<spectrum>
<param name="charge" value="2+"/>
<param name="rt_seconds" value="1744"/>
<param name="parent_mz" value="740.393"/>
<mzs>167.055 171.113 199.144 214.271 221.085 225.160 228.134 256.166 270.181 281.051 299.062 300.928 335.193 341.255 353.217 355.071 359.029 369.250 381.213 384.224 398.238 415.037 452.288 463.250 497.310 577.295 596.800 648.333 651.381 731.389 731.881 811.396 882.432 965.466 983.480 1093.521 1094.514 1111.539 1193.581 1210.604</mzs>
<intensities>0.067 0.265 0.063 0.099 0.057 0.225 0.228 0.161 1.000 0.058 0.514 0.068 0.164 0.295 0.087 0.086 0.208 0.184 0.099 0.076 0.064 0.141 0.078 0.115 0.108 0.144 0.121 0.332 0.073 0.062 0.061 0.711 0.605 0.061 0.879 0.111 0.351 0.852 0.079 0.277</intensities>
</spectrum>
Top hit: IGVVQTAYANGASTK
Est. probability: 99%
Modified residues: none; Calculated mass: 1478.7729 Da; Share of listed intensity explained: 80%; Observed mass: 1478.771 Da; Residues the ladder does not order: I1-G2, G11-A12, S13-K15
Assigned peaks:
ion	m/z
b(3)	270.181
y(10)	983.480
y(11)	1111.539
y(8)	811.396
y(9)	882.432
y(11)-17	1094.514
y(7)	648.333
a(4)	341.255
y(12)	1210.604
b(2)	171.113
VQ internal	228.134
b(4)	369.250
y(3)	335.193
GVV internal	256.166
y(6)	577.295
y(12)-18^2	596.800
y(5)	463.250
y(11)-18	1093.521
b(5)	497.310
y(12)-17	1193.581
GVVQ internal	384.224
b(7)-18	651.381
VV internal	199.144
parent-18^2	731.389
y(10)-18	965.466
parent-17^2	731.881

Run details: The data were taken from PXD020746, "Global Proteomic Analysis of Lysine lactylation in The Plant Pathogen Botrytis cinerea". Conditions of this sample: organism: Botrytis cinerea; strain: B05.10; material: mycelium; genotype: wild type; medium: YEPD; extract: anti-lactyllysine enriched tryptic peptides. Protease: trypsin. Spectra were recorded on Q Exactive HF using HCD fragmentation.